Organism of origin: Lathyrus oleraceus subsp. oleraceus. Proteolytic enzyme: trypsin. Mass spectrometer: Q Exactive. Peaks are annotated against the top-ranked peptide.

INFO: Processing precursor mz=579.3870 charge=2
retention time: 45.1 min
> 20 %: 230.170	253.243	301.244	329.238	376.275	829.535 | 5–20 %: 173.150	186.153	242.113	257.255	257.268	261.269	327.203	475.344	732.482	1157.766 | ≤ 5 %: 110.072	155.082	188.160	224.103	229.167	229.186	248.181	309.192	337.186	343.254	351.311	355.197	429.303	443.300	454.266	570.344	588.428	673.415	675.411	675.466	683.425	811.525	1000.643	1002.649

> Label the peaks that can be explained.
376.275 is y1+ | 475.344 is y2+ | 588.428 is y3+ | 675.466 is y4+ | 732.482 is y5+ | 829.535 is y6+ | 329.238 is b1+ | 570.344 is b4+ | 683.425 is b5+ | 811.525 is y6-H2O+ | 301.244 is a1+ | 1157.766 is precursor+ | 224.103 is internal PGS-H2O | 242.113 is internal PGS | 355.197 is internal PGSI | 454.266 is internal PGSIV | 230.170 is whole tag

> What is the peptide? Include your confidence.
- (+229.16)-VPGSIVK(+229.16), 99%